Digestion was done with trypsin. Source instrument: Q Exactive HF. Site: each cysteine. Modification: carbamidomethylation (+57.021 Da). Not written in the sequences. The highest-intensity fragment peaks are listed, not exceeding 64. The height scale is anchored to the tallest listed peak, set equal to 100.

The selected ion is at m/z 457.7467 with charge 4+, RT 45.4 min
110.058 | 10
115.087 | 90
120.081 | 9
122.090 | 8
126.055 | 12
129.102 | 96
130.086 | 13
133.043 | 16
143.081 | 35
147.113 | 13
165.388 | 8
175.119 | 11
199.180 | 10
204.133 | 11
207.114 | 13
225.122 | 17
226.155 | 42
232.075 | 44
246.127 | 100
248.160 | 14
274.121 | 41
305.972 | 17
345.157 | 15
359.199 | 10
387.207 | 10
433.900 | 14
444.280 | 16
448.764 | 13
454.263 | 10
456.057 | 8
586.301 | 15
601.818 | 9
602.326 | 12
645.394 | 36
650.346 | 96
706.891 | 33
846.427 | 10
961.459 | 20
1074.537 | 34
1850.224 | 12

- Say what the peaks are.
  - y1+ +K, 147.113
- y2+ +G, 204.133
- y6++, 359.199
- y7+ +E, 846.427
- y8+ +D, 961.459
- y9+ +L, 1074.537
- y10++ +K, 601.818
- y11++ +P, 650.346
- y11+++, 433.900
- y12++ +L, 706.891
- b2+ +AA, 143.081
- y1-H2O+, 129.102
- y1-NH3+, 130.086
- y5-H2O+, 586.301
- a2+, 115.087
- PK internal, 226.155
- AC internal, 232.075
- CL-CO internal, 246.127
- CL internal, 274.121
- ACL internal, 345.157
- CLL internal, 387.207
- PKLD internal, 454.263
- immonium C(cam), 133.043

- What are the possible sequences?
  AACLLPKLDELRDEGK 99%